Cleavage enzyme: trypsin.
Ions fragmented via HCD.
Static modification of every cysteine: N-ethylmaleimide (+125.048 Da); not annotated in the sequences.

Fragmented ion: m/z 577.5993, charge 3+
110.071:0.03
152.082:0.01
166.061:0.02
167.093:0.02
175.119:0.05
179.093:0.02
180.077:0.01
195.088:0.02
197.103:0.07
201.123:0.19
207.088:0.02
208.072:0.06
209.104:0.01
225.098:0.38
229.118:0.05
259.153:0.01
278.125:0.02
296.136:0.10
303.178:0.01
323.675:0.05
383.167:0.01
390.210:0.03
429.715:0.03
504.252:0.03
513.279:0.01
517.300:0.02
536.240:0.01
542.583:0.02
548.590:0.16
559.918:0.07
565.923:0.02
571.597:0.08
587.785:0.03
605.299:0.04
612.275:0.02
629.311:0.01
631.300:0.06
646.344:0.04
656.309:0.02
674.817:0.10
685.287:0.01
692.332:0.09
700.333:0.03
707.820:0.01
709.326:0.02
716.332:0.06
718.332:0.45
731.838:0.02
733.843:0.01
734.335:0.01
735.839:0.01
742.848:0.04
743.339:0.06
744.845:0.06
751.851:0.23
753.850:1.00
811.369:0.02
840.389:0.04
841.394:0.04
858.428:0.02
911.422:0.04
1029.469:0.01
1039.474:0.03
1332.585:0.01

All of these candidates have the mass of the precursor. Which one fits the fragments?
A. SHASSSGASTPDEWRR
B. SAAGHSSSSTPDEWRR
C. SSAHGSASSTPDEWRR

It is A, SHASSSGASTPDEWRR. b and y ions matched in the spectrum: 16 for A, 8 for B and 11 for C.

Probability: 0.99
Fragment ions: 110.07 imm(H); 175.12 y1; 197.10 a2; 207.09 b2-H2O; 209.10 internal-HA; 225.10 b2; 259.15 y3²⁺; 278.13 b3-H2O; 296.14 b3; 323.68 y4²⁺; 383.17 b4; 429.72 y6²⁺; 517.30 y3; 548.59 y15³⁺; 571.60 prec-H2O³⁺; 587.79 y10²⁺; 629.31 y4-NH3; 631.30 y11²⁺; 646.34 y4; 674.82 y12²⁺; 685.29 b8; 709.33 y13-H2O²⁺; 718.33 y13²⁺; 744.85 y14-H2O²⁺; 753.85 y14²⁺; 841.39 y6-NH3; 858.43 y6; 1029.47 y8-NH3
Likely co-fragmented peptide: DLAGRPDDAQSTNSAGR, 3+, precursor 577.61. Ions: 229.12 b2; 303.18 y3; 390.21 y4; 504.25 y5; 513.28 b5; 605.30 y6; 692.33 y7; 840.39 b8; 911.42 b9; 1039.47 b10